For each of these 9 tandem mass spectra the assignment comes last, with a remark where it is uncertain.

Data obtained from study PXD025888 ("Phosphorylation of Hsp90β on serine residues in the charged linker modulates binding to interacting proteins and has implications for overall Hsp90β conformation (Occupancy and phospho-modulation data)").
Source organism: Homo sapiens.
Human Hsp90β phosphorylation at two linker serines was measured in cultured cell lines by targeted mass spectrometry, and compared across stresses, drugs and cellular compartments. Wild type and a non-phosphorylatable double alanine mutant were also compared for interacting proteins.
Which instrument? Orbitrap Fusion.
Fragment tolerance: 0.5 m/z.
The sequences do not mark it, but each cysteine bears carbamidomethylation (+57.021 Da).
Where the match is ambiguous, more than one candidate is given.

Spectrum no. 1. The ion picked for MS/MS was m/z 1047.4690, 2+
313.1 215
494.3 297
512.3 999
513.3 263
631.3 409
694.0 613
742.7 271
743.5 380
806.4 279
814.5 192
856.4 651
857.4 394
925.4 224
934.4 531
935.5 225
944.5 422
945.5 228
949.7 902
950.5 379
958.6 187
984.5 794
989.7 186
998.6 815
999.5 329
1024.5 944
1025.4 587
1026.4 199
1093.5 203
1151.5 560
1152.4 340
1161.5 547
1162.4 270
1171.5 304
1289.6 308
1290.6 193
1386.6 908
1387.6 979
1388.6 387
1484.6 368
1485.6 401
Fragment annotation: no assignments
Proposed peptide: no reliable match
Observed mass: 2092.923 Da

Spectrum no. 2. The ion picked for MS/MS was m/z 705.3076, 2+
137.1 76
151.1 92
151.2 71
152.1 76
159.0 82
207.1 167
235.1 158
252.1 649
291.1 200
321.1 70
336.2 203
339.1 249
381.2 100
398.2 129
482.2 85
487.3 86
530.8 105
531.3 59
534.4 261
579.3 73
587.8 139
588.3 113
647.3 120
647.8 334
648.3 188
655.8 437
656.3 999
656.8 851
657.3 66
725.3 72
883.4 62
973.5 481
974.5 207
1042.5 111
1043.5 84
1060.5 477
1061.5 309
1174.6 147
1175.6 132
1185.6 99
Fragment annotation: 252.1 is b(2) | 339.1 is b(3) | 381.2 is y(3)-H3PO4 | 482.2 is y(4)-H3PO4 | 973.5 is y(9)-H3PO4 | 487.3 is y(9)-H3PO4++ | 1060.5 is y(10)-H3PO4 | 530.8 is y(10)-H3PO4++ | 1174.6 is y(11)-H3PO4 | 587.8 is y(11)-H3PO4++ | 235.1 is b(2)-NH3 | 321.1 is b(3)-H2O | 656.3 is precursor-H3PO4++ | 1061.5 is y(10)-H3PO4 13C | 1175.6 is y(11)-H3PO4 13C
Proposed peptide: HNSPSGHLTHS[Phospho]R
Match confidence: high, 85%
Alternative assignments: HNSPSGHLT[Phospho]HSR [very low, 10%]
Same sequence; the site is what is uncertain.
PTMs: phosphorylation on S11
Bonds covered: 2 of 11
Species: Homo sapiens
Observed mass: 1408.601 Da
Order not fixed by the main ion series: H1-N2, P4-R12

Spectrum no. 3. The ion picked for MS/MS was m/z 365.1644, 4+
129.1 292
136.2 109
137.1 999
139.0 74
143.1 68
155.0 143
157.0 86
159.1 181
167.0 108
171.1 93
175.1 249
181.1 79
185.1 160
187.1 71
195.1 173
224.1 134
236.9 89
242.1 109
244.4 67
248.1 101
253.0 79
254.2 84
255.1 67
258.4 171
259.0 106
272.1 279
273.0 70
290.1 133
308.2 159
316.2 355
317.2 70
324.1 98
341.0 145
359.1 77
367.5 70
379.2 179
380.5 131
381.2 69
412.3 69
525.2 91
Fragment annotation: 175.1 is y(1) | 272.1 is y(2) | 195.1 is b(2) | 308.2 is b(3) | 379.2 is b(4) | 316.2 is b(6)++ | 157.0 is y(1)-H2O | 167.0 is a(2) | 254.2 is y(2)-H2O or b(7)+++
Proposed peptide: HGLAHDEMKS[Phospho]PR
Match confidence: very high, 99%
PTMs: phosphorylation on S10
Bonds covered: 6 of 11
Species: Homo sapiens
Observed mass: 1456.628 Da
Order not fixed by the main ion series: H1-G2, H5-D6, E7-S10

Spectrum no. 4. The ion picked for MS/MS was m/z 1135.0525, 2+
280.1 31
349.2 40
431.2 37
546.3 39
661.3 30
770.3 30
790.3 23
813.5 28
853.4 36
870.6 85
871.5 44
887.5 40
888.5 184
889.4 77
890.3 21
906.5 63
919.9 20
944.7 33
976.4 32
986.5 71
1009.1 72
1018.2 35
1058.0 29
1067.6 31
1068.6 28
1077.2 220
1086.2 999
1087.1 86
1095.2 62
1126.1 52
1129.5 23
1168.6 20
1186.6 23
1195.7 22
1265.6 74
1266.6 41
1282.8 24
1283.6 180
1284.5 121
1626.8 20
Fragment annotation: 431.2 is y(3) | 546.3 is y(4) | 661.3 is y(5) | 790.3 is y(6) | 889.4 is y(7) | 976.4 is y(8) | 1186.6 is y(10) | 1283.6 is y(11) | 280.1 is b(2) | 986.5 is b(9) | 1058.0 is b(19)++ | 1168.6 is y(10)-H2O | 1265.6 is y(11)-H2O | 349.2 is b(3)-H3PO4 | 888.5 is b(9)-H3PO4 | 1195.7 is b(12)-H3PO4 | 1282.8 is b(13)-H3PO4 | 813.5 is b(16)-H3PO4++ | 944.7 is b(18)-H3PO4++ | 1009.1 is b(19)-H3PO4++ | 1086.2 is precursor-H3PO4++ | 1126.1 is precursor-H2O++ | 890.3 is y(7) 13C | 1284.5 is y(11) 13C
Proposed peptide: R[Label:13C(6)15N(4)]LS[Phospho]SASTGK[Label:13C(6)15N(2)]PPLSVEDDFEK[Label:13C(6)15N(2)]
Match confidence: low, 45%
Alternative assignments: R[Label:13C(6)15N(4)]LSS[Phospho]ASTGK[Label:13C(6)15N(2)]PPLSVEDDFEK[Label:13C(6)15N(2)] [very low, 25%]; R[Label:13C(6)15N(4)]LSSAS[Phospho]TGK[Label:13C(6)15N(2)]PPLSVEDDFEK[Label:13C(6)15N(2)] [very low, 20%]; R[Label:13C(6)15N(4)]LSSAST[Phospho]GK[Label:13C(6)15N(2)]PPLSVEDDFEK[Label:13C(6)15N(2)] [very low, 5%]
Same sequence; the site is what is uncertain.
Observed mass: 2268.090 Da

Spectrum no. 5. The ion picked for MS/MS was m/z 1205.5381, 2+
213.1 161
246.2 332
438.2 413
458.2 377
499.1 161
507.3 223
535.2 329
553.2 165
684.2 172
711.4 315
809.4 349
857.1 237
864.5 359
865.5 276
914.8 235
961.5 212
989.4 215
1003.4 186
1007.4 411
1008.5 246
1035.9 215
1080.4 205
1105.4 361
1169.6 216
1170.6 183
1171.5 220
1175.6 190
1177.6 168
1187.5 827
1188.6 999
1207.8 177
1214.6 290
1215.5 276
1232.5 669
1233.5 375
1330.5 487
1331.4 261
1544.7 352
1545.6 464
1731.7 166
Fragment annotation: no assignments
Proposed peptide: unknown
Observed mass: 2409.062 Da

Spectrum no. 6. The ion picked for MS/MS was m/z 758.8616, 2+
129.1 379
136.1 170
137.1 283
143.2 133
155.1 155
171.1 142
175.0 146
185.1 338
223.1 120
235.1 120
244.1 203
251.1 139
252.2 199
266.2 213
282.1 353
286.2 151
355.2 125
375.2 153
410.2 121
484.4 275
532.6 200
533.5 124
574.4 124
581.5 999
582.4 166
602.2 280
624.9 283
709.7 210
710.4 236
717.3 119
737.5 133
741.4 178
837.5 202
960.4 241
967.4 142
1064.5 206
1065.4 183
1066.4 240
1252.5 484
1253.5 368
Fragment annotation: 185.1 is y(1) | 282.1 is y(2) | 171.1 is b(2) | 355.2 is b(4) | 602.2 is y(6)-H3PO4 | 717.3 is y(7)-H3PO4 | 967.4 is y(9)-H3PO4 | 484.4 is y(9)-H3PO4++ | 1064.5 is y(10)-H3PO4 | 624.9 is y(12)-H3PO4++ | 143.2 is a(2) | 581.5 is y(11)-H3PO4++ or y(10)++ | 709.7 is precursor-H3PO4++
Proposed peptide: AVSPPHLDGPPS[Phospho]PR[Label:13C(6)15N(4)]
Match confidence: very high, 99%
PTMs: phosphorylation on S12 and a heavy SILAC label on R14
Bonds covered: 4 of 13
Species: Homo sapiens
Observed mass: 1515.709 Da
Order not fixed by the main ion series: A1-V2, S3-P4, P5-S12

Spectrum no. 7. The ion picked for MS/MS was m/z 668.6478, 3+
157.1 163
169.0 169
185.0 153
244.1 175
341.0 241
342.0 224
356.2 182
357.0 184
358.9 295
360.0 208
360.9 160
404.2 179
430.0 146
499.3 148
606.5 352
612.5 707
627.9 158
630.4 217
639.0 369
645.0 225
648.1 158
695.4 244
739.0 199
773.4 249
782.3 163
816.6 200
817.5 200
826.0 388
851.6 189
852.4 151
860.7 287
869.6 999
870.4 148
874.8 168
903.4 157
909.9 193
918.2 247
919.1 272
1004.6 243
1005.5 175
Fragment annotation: 404.2 is y(3) | 874.8 is y(16)++ | 169.0 is b(2) | 430.0 is b(5) | 630.4 is b(7) | 903.4 is y(8)-H3PO4 | 1004.6 is y(9)-H3PO4 | 639.0 is y(12)-H3PO4++ | 695.4 is y(13)-H3PO4++ | 739.0 is y(14)-H3PO4++ | 826.0 is y(16)-H3PO4++ | 869.6 is y(17)-H3PO4++ | 918.2 is y(18)-H3PO4++ or y(17)++ | 1005.5 is y(9)-H3PO4 13C
Proposed peptide: APSSSSLNSATSSQS[Phospho]KKEK
Match confidence: low, 45%
Alternative assignments: APSSSSLNSATSS[Phospho]QSKKEK [very low, 35%]; APSSSSLNSATS[Phospho]SQSKKEK [very low, 15%]
Same sequence; the site is what is uncertain.
Species: Homo sapiens
Observed mass: 2002.922 Da

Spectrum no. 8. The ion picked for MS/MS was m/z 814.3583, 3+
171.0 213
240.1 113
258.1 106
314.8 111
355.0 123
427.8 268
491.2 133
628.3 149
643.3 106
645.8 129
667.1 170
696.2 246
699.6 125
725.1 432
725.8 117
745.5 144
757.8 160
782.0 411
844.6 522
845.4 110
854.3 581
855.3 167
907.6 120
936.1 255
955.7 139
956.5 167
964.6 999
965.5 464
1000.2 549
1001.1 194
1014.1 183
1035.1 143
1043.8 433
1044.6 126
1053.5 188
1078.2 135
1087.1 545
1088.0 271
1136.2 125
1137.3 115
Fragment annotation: no assignments
Proposed peptide: none found
Observed mass: 2440.053 Da

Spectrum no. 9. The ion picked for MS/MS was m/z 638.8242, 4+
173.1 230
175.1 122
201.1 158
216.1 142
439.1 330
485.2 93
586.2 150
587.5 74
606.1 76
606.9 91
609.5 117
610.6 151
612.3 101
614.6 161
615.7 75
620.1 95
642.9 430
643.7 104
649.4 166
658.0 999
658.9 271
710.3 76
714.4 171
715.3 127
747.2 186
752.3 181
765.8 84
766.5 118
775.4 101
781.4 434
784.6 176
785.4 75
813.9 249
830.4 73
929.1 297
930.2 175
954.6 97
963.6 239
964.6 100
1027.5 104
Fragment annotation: 175.1 is y(1) | 609.5 is y(9)++ | 658.0 is y(10)++ | 439.1 is y(10)+++ | 765.8 is y(12)++ | 587.5 is y(14)+++ | 929.1 is y(15)++ | 747.2 is y(18)+++ | 813.9 is y(20)+++ | 201.1 is b(2) | 963.6 is y(16)-H3PO4++ | 642.9 is y(16)-H3PO4+++ | 1027.5 is y(17)-H3PO4++ | 775.4 is b(7)-H2O | 173.1 is a(2) | 614.6 is precursor-H3PO4++++
Proposed peptide: ISLSKS[Phospho]PTKTDPKNEEEEKRR
Match confidence: high, 95%
PTMs: phosphorylation on S6
Bonds covered: 9 of 20
Species: Homo sapiens
Observed mass: 2551.268 Da
Order not fixed by the main ion series: S4-S6, T8-K9, T10-D11, K13-R20